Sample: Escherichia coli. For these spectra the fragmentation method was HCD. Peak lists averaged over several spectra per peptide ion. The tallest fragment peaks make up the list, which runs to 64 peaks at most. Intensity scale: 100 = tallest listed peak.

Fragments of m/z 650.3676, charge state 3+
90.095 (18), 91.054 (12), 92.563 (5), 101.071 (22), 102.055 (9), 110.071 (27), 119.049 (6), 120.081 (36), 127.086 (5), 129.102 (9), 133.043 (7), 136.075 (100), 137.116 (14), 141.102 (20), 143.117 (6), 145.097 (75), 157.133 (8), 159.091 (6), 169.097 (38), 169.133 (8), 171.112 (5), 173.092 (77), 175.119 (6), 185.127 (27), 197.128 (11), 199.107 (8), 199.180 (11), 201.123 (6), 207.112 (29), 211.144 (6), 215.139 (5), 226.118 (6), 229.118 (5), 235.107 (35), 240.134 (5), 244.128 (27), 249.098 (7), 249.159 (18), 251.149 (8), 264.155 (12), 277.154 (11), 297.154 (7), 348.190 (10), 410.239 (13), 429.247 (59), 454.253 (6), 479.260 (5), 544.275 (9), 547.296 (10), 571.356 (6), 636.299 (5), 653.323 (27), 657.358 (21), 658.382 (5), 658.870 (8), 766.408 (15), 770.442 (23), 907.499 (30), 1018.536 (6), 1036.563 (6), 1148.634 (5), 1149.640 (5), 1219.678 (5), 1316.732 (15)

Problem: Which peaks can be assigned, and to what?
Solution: y_1 +R(+10) (185.13), y_3 +FP (429.25), y_4 +D (544.28), y_5 +L (657.36), y_6 +L (770.44), y_7 +H (907.50), y_7^2+ (454.25), y_9 +LQ (1148.63), y_10 +A (1219.68), y_11 +P (1316.73), y_11^2+ (658.87), b_2 +TA (173.09), b_3 +A (244.13), y_8-17 (1018.54), b_3-18 (226.12), a_2 (145.10), PA-28 internal (141.10), PA internal (169.10), LD-28 internal (201.12), AY-28 internal (207.11), LP internal (211.14), LD internal (229.12), AY internal (235.11), YL-28 internal (249.16), HL internal (251.15), YL internal (277.15), AYL internal (348.19), PALQ internal (410.24), HLLD internal (479.26), PALQH internal (547.30), imm(Q) (101.07), imm(H) (110.07), imm(F) (120.08), imm(Y) (136.08), y_9 isotope (1149.64)

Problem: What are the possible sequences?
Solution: TAAYLLPALQHLLDFPR(+10) [very high, 99%]

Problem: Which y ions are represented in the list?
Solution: y1, y3, y4, y5, y6, y7, y9, y10 and y11.

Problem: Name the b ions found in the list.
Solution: b2 and b3.

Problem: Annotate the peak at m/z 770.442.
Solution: The ion at m/z 770.442 is y_6, corresponding to the last 6 residues (LLDFPR), charge 1+.